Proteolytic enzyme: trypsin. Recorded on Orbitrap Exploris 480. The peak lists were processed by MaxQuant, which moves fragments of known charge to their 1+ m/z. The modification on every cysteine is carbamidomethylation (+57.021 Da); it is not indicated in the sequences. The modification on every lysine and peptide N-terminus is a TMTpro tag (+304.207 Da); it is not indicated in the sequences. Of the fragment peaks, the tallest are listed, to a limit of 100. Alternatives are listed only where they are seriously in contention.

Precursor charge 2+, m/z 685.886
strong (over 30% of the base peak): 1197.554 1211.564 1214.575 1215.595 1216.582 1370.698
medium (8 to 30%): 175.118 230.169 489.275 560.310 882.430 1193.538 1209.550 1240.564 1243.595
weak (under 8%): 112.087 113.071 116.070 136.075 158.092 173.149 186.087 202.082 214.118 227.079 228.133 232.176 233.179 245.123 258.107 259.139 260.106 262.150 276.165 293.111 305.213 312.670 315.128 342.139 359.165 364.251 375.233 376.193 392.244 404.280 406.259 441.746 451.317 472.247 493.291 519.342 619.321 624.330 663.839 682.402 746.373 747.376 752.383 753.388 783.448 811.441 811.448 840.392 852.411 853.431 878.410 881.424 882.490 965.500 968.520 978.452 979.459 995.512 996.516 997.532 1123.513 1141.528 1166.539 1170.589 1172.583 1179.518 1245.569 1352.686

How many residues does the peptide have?
Peptide length = 9 residues.

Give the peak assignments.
{"112.087": "R-17 immonium", "136.075": "Y immonium", "158.092": "y1-17", "175.118": "y1", "259.139": "y2-17", "276.165": "y2", "305.213": "tag ion", "375.233": "y3", "406.259": "b1", "472.247": "y4-17", "489.275": "y4", "519.342": "b2", "560.310": "y5", "682.402": "b3", "783.448": "a4", "811.448": "b4", "852.411": "y7", "882.490": "b5", "965.500": "y8", "996.516": "b6"}

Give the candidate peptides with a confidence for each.
TLYEANVTR
P(correct): 99%

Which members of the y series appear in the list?
y1, y2, y3, y4, y5, y7 and y8.